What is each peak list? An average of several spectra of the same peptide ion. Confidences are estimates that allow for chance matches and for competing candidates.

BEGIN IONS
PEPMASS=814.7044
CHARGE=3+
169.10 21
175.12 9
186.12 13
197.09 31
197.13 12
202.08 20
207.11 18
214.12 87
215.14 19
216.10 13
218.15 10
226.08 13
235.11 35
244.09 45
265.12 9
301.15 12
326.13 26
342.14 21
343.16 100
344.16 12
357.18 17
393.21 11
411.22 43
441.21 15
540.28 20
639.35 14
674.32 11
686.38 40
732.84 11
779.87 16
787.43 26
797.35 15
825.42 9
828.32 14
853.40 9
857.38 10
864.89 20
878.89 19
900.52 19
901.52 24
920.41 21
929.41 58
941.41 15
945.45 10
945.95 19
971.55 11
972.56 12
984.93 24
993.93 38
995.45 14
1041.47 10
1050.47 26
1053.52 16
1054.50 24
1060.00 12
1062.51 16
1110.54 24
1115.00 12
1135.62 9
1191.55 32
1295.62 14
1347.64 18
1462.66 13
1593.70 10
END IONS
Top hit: VNEIETYMDGVHLIC(gsh)TTAK
Reliability: almost certain, 99%
Protein: PTS system galactitol-specific EIIB component (gatB, P37188); Taxon: Escherichia coli; Order not fixed by the main ion series: V1-N2, G10-V11, C15-T17, A18-K19
Marked peaks: 186.12 a2; 197.09 b2-NH3; 214.12 b2; 216.10 internal-NE-CO; 218.15 y2; 226.08 internal-NE-H2O; 244.09 internal-NE; 265.12 internal-TY; 326.13 b3-NH3; 343.16 b3; 344.16 b3 isotope; 357.18 internal-NEI; 674.32 y10++; 797.35 y12++; 828.32 y5; 878.89 y13++; 920.41 y14-H2O++; 929.41 y14++; 941.41 y6; 984.93 y15-H2O++; 993.93 y15++; 1041.47 y16-H2O++; 1050.47 y16++; 1054.50 y7; 1115.00 y17++; 1191.55 y8; 1347.64 y10; 1462.66 y11; 1593.70 y12

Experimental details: The sample is from Escherichia coli. Fragmented using HCD.